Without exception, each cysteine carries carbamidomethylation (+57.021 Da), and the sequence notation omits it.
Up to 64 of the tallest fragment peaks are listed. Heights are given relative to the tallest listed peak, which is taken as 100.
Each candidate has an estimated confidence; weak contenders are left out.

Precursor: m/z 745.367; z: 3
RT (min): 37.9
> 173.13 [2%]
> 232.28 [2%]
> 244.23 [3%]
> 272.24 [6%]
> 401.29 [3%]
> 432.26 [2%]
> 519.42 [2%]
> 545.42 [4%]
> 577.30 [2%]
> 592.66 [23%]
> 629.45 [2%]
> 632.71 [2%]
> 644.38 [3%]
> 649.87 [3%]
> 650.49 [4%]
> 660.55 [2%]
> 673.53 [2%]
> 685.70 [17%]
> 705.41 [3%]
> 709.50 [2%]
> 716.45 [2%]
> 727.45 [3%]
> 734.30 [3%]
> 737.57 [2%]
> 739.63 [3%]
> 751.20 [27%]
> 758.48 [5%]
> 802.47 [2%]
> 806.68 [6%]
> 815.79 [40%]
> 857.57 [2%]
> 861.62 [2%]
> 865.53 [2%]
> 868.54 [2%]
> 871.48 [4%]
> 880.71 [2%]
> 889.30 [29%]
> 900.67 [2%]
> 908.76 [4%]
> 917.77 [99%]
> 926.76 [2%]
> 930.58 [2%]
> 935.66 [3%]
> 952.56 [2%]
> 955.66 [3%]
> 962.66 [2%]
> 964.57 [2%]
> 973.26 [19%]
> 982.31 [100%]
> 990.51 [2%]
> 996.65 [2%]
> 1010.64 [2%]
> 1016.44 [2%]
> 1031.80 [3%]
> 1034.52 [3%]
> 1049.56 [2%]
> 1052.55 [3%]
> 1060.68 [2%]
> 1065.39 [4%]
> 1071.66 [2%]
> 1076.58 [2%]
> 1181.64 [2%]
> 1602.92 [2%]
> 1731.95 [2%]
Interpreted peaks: y2 at 232.28, y4 at 432.26, y5 at 545.42, y6 at 644.38, y7 at 758.48, y8 at 871.48, y11 2+ at 592.66, y12 2+ at 649.87, y13 2+ at 685.70, y14 2+ at 751.20, y15 2+ at 815.79, y16 2+ at 889.30, y17 2+ at 917.77, y18 2+ at 982.31, y19 2+ at 1031.80, b2 at 173.13, b3 at 272.24, b4 at 401.29, b7 at 734.30, y15-H2O 2+ at 806.68, y18-H2O 2+ at 973.26, b7-H2O at 716.45, b13-H2O 2+ at 673.53, a3 at 244.23
Call: DGVEGFEMADGRVLNVLAEGR
Certainty: 0.99
Competing matches: nothing close
Formula: C94H152N28O33S | Theoretical neutral mass: 2233.0797 Da | Matched intensity: 82% | Precursor neutral mass: 2233.079 Da | Order not fixed by the main ion series: D1-G2, G11-V13, A18-E19, G20-R21

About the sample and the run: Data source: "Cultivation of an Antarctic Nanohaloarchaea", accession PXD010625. Sample conditions: run type: fraction series; organism: Candidatus Nanohaloarchaeum antarcticus with Halorubrum lacusprofundi (enrichment co-culture); material: cells (whole cell protein extract); extract: SDS-PAGE gel slice, in-gel trypsin digest; fraction: gel slice 52-95 kDa. Protease used: trypsin. What were the spectra measured on? Orbitrap Fusion Lumos. Fragments were measured at unit resolution, so match them within 0.5 m/z.